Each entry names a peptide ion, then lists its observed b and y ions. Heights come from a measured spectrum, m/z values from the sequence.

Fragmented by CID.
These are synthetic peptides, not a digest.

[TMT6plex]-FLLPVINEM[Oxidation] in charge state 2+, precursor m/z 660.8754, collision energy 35
295.10 : 10 <y2>
377.24 : 2 <b1>
409.14 : 46 <y3>
490.32 : 9 <b2>
522.22 : 35 <y4>
603.41 : 93 <b3>
700.46 : 4 <b4>
718.34 : 72 <y6>
799.53 : 68 <b5>
831.43 : 7 <y7>
912.61 : 100 <b6>
944.51 : 2 <y8>
1026.65 : 31 <b7>
1155.70 : 29 <b8>

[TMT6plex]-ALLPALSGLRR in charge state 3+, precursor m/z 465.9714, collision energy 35
175.12 : 26 <y1>
222.66 : 1 <y3^2>
251.17 : 4 <y4^2>
294.68 : 14 <y5^2>
301.21 : 7 <b1>
331.22 : 3 <y2>
351.22 : 14 <y6^2>
386.74 : 3 <y7^2>
414.29 : 33 <b2>
435.27 : 21 <y8^2>
444.30 : 4 <y3>
491.81 : 8 <y9^2>
501.33 : 13 <y4>
527.38 : 100 <b3>
548.35 : 14 <y10^2>
588.36 : 30 <y5>
611.40 : 66 <b10^2>
624.43 : 2 <b4>
695.47 : 81 <b5>
701.44 : 5 <y6>
772.48 : 3 <y7>
808.55 : 8 <b6>
869.53 : 5 <y8>
895.58 : 1 <b7>
952.60 : 2 <b8>
1065.69 : 2 <b9>

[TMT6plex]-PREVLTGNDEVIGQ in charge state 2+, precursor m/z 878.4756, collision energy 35
317.18 : 2 <y3>
483.32 : 1 <b2>
545.29 : 1 <y5>
548.82 : 2 <b8^2>
606.33 : 51 <b9^2>
612.37 : 4 <b3>
670.85 : 68 <b10^2>
711.44 : 10 <b4>
720.39 : 100 <b11^2>
774.36 : 1 <y7>
776.93 : 78 <b12^2>
805.44 : 44 <b13^2>
824.52 : 10 <b5>
831.38 : 3 <y8>
925.57 : 3 <b6>
932.43 : 1 <y9>
982.59 : 1 <b7>
1096.63 : 2 <b8>
1211.66 : 8 <b9>
1340.70 : 6 <b10>
1439.77 : 11 <b11>
1552.85 : 3 <b12>
1609.87 : 2 <b13>

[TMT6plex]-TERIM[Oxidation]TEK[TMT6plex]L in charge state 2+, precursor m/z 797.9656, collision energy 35
489.36 : 100 <y2>
568.34 : 67 <y7^2>
719.45 : 67 <y4>
732.42 : 33 <b8^2>
1106.57 : 33 <b7>

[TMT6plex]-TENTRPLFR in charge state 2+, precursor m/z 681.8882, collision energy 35
331.22 : 14 <b1>
416.23 : 23 <b5^2>
452.26 : 14 <y7^2>
460.26 : 45 <b2>
521.30 : 9 <b7^2>
532.32 : 100 <y4>
574.30 : 23 <b3>
594.83 : 50 <b8^2>
675.35 : 9 <b4>
789.47 : 45 <y6>
831.45 : 59 <b5>
903.52 : 27 <y7>
1032.56 : 5 <y8>
1188.66 : 45 <b8>

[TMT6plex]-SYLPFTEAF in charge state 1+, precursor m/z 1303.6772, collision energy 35
480.27 : 39 <b2>
593.35 : 100 <b3>
690.40 : 4 <b4>
711.33 : 13 <y6>
824.42 : 4 <y7>
837.47 : 17 <b5>
938.52 : 15 <b6>
1067.56 : 34 <b7>
1138.60 : 24 <b8>

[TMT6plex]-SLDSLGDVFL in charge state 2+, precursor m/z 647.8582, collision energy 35
279.17 : 47 <y2>
378.24 : 4 <y3>
430.29 : 2 <b2>
493.27 : 2 <y4>
545.31 : 8 <b3>
550.29 : 4 <y5>
632.35 : 12 <b4>
663.37 : 2 <y6>
745.43 : 8 <b5>
802.45 : 2 <b6>
917.48 : 14 <b7>
1016.55 : 100 <b8>

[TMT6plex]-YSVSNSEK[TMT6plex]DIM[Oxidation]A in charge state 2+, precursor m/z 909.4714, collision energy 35
393.23 : 3 <b1>
476.25 : 7 <y6^2>
480.27 : 3 <b2>
579.33 : 7 <b3>
677.37 : 7 <b8^2>
734.89 : 100 <b9^2>
791.43 : 27 <b10^2>
822.46 : 3 <y5>
864.95 : 10 <b11^2>
996.48 : 7 <b7>
1239.61 : 7 <y9>

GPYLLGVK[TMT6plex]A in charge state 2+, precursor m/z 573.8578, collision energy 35
318.14 : 6 <b3>
358.75 : 1 <y5^2>
415.29 : 3 <y6^2>
431.23 : 10 <b4>
447.31 : 34 <y2>
496.82 : 3 <y7^2>
529.33 : 100 <b8^2>
544.31 : 47 <b5>
545.35 : 30 <y8^2>
546.38 : 22 <y3>
601.33 : 10 <b6>
603.40 : 64 <y4>
700.40 : 17 <b7>
716.49 : 21 <y5>
829.57 : 6 <y6>
992.63 : 2 <y7>

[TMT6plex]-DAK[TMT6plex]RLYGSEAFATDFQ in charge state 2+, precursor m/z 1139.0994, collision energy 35
345.20 : 2 <b1>
675.40 : 1 <b8^2>
739.92 : 7 <b9^2>
773.49 : 2 <b3>
775.44 : 7 <b10^2>
848.97 : 13 <b11^2>
884.49 : 13 <b12^2>
929.59 : 3 <b4>
931.49 : 1 <y14^2>
935.02 : 6 <b13^2>
967.00 : 38 <y15^2>
992.53 : 100 <b14^2>
1042.68 : 3 <b5>
1066.06 : 22 <b15^2>
1072.46 : 1 <y10>
1205.74 : 4 <b6>
1262.76 : 2 <b7>
1349.79 : 1 <b8>
1478.84 : 4 <b9>
1504.71 : 1 <y13>
1549.87 : 2 <b10>
1696.94 : 1 <b11>
1767.98 : 1 <b12>
1933.00 : 3 <y15>

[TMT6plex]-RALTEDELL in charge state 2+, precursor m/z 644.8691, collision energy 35
245.19 : 3 <y2>
336.22 : 1 <b4^2>
386.27 : 3 <b1>
400.75 : 7 <b5^2>
457.31 : 5 <b2>
458.26 : 100 <b6^2>
489.26 : 1 <y4>
522.78 : 85 <b7^2>
570.39 : 7 <b3>
579.32 : 50 <b8^2>
618.30 : 3 <y5>
671.44 : 1 <b4>
719.35 : 2 <y6>
800.48 : 3 <b5>
832.43 : 4 <y7>
915.51 : 6 <b6>
1044.55 : 10 <b7>
1157.64 : 3 <b8>

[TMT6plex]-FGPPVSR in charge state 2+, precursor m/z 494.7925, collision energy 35
175.12 : 36 <y1>
229.64 : 3 <y4^2>
262.15 : 5 <y2>
377.24 : 54 <b1>
434.26 : 76 <b2>
458.27 : 4 <y4>
531.31 : 19 <b3>
555.32 : 41 <y5>
612.35 : 91 <y6>
628.37 : 1 <b4>
727.43 : 100 <b5>
814.47 : 70 <b6>